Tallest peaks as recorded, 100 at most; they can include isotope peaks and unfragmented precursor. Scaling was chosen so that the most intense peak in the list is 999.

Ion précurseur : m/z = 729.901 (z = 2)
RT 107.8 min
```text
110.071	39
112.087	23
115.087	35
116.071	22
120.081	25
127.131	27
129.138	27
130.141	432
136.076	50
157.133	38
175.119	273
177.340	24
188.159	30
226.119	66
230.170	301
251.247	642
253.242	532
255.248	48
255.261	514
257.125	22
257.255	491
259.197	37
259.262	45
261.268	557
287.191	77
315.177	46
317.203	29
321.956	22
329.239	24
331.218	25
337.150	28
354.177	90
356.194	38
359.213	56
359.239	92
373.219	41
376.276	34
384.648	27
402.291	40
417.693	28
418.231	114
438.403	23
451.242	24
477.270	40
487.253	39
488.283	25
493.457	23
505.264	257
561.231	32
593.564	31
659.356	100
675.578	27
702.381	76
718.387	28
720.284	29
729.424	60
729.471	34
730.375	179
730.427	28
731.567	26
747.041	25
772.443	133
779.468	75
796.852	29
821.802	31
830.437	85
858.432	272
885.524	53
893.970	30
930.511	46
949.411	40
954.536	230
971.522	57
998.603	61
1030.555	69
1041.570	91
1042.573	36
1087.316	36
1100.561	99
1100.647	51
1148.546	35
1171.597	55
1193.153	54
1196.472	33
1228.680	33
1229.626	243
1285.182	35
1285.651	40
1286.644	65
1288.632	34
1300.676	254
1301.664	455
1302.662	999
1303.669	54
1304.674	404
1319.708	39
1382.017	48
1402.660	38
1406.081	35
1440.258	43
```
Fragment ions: reporter = 130.141, tag ion = 230.170, y1+ = 175.119, b6+ = 858.432, b3+ = 505.264, y8+ = 954.536, b2+ = 418.231, b8+ = 1100.561, y3+ = 359.239, y9+ = 1041.570, a6+ = 830.437, b1+ = 287.191, b7+ = 971.522, b9+ = 1171.597, a3+ = 477.270, b3-H2O+ = 487.253, a1+ = 259.197, y9+ isotope = 1042.573, reporter = 129.138, reporter = 127.131, y4+ = 488.283, imm. R-NH3 = 112.087
Proposed sequence: [TMT6plex]-GMSPQQLEAIR (almost certain, 99%)
Modified residues: a TMT 6/10/11-plex tag on the N-terminus; Elemental formula: C59[13C]4H108N17[15N]O19S; Monoisotopic mass: 1457.7863 Da; Explained intensity: 25%; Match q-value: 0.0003; Measured neutral mass: 1457.787 Da; Stretches of unproven order: P4-Q6

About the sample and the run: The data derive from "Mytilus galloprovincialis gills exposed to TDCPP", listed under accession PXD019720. The sample comes from Mytilus galloprovincialis. The digestion used trypsin. Mass spectrometer: LTQ Orbitrap Elite.